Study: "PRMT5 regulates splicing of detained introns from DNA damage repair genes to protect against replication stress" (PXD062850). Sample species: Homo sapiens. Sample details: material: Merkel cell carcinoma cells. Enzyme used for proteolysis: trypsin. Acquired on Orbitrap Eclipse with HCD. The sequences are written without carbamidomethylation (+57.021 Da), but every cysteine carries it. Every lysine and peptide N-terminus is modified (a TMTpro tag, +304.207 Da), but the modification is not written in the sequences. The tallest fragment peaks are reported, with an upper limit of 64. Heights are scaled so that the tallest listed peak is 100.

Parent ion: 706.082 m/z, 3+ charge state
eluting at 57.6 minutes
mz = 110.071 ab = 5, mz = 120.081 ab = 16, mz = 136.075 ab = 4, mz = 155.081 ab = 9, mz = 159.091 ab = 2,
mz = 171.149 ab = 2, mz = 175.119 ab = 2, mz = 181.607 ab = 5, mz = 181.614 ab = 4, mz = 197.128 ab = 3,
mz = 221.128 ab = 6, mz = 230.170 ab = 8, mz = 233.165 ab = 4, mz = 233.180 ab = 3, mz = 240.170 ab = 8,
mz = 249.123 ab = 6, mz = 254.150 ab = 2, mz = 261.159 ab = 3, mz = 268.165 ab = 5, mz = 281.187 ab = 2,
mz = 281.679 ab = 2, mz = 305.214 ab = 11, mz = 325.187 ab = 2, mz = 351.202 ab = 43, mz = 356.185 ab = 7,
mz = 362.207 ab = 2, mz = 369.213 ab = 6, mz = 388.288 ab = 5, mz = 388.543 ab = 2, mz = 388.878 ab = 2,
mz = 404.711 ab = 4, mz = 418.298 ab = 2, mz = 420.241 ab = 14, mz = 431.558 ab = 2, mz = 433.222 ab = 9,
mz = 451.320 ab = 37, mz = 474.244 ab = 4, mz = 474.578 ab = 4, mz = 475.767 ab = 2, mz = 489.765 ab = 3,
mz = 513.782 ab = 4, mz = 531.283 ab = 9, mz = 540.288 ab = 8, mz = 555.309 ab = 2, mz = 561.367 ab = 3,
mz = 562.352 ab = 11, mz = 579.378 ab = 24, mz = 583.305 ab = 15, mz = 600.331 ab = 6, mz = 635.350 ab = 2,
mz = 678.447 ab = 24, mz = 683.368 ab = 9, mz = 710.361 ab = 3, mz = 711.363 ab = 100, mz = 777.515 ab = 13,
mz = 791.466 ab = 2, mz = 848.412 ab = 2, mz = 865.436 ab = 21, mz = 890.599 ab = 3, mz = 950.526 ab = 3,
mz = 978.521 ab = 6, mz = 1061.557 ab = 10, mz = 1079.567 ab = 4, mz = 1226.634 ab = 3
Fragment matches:
451.320,y1
579.378,y2
678.447,y3
777.515,y4
890.599,y5
420.241,b1
583.305,b2
711.363,b3
865.436,b5
978.521,b6
1079.567,b7
1226.634,b8
561.367,y2-18
562.352,y2-17
281.679,y2-17^2
848.412,b5-17
1061.557,b7-18
555.309,a2
683.368,a3
950.526,a6
155.081,PG internal
221.128,TF-28 internal
233.165,FI-28 internal
249.123,TF internal
261.159,FI internal
268.165,PGI internal
362.207,ITF internal
369.213,PGIT internal
120.081,imm. F
136.075,imm. Y
305.214,whole tag
Peptide call: DYQPGITFIVVQK (confidence 0.99)
PTMs: only the fixed ones | Formula: C87[13C]14H160N18[15N]4O26 | Monoisotopic mass: 2115.2225 Da | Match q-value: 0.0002 | Species: Homo sapiens | Order not shown by the fragments: P4-G5